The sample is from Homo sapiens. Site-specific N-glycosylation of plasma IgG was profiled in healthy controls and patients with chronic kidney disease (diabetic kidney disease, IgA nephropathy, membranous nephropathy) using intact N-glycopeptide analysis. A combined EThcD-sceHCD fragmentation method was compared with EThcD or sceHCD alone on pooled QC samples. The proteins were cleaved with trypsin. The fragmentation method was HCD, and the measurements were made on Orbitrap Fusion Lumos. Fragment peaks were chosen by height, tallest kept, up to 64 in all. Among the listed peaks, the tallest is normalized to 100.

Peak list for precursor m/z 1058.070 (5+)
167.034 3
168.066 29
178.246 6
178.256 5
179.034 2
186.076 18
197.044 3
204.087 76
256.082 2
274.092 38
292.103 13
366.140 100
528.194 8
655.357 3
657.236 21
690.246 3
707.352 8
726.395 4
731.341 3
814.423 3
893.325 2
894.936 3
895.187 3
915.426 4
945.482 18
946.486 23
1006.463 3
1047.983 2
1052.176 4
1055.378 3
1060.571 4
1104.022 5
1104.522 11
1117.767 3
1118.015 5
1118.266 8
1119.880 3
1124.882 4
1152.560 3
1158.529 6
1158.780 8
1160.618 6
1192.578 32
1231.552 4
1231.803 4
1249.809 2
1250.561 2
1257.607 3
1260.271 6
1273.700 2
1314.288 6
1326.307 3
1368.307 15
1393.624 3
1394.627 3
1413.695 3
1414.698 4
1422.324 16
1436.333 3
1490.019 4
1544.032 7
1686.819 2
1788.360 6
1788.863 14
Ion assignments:
- 731.341: y6
- 915.426: y8 +PS
- 1257.607: y10 +WR
- 1413.695: y12 +GV
- 707.352: y12++
- 814.423: y14++ +TI
- 655.357: b6
- 726.395: b7 +A
- 168.066: oxonium HexNAc-2H2O
- 186.076: oxonium HexNAc-H2O
- 204.087: oxonium HexNAc
- 274.092: oxonium NeuAc-H2O
- 292.103: oxonium NeuAc
- 366.140: oxonium HexHexNAc
- 528.194: oxonium Hex2HexNAc
- 657.236: oxonium HexHexNAcNeuAc
- 1124.882: Y0+++
- 1192.578: Y1+++
- 1260.271: Y2+++
- 1314.288: Y3+++
- 1368.307: Y4+++
- 1422.324: Y5+++
- 1686.819: Y0++
- 1788.360: Y1++
- 1414.698: y12 isotope
- 1788.863: Y1++ isotope
Suggested sequence: FSLLGHASISC[+57.0215]TVEN[+1913.6770]ETIGVWRPSPPTC[+57.0215]EK [highly likely]
Formula: C220H349N45O100S2 | Matched intensity: 70% | Cleavages seen: 7 of 29 | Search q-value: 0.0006 | Precursor neutral mass: 5285.314 Da | Order not fixed by the main ion series: F1-H6, S8-E16, T17-I18, G19-V20, W21-R22, P23-S24, P25-K30